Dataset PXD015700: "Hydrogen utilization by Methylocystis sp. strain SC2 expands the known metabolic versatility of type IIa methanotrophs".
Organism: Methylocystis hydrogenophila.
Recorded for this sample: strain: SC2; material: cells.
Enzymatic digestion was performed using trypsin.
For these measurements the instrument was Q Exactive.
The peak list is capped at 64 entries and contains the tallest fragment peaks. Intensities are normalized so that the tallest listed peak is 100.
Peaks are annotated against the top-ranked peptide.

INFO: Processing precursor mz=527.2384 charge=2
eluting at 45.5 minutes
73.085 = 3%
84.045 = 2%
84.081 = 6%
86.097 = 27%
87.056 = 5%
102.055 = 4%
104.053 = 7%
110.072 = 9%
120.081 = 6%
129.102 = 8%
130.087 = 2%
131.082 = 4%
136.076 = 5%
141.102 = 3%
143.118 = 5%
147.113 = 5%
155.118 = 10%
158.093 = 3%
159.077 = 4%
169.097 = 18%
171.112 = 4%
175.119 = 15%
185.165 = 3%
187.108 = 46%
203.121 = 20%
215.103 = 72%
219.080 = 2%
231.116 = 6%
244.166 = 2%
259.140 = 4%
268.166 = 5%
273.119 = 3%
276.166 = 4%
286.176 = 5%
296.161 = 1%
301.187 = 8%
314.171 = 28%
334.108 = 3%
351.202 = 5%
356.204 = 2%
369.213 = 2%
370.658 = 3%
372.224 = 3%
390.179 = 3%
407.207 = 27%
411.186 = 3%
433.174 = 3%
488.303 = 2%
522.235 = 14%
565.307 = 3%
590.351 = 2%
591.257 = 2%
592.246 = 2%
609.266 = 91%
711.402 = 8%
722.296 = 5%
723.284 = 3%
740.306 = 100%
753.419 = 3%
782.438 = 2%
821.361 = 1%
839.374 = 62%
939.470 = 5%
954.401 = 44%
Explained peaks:
y1 +R 175.119
y2 +T 276.166
y3 +M 407.207
y4 +D 522.235
y5 +S 609.266
y6 +M 740.306
y6++ 370.658
y7 +V 839.374
y8 +D 954.401
b2 +VD 215.103
b3 +V 314.171
y1-NH3 158.093
y2-NH3 259.140
y3-NH3 390.179
y5-H2O 591.257
y6-H2O 722.296
y6-NH3 723.284
y7-H2O 821.361
y7-H2O++ 411.186
b3-H2O 296.161
a2 187.108
a3 286.176
int(VM-CO) 203.121
int(MS) 219.080
int(VM) 231.116
int(MSD) 334.108
int(DVMS) 433.174
immonium M 104.053
Putative IDs:
- VDVMSDMTR [very high, 99%]
Mods: none; Calculated monoisotopic mass: 1052.4631 Da; Matched intensity: 75%; Cleavages seen: 8 of 8; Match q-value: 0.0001; Measured neutral mass: 1052.462 Da; Order not shown by the fragments: none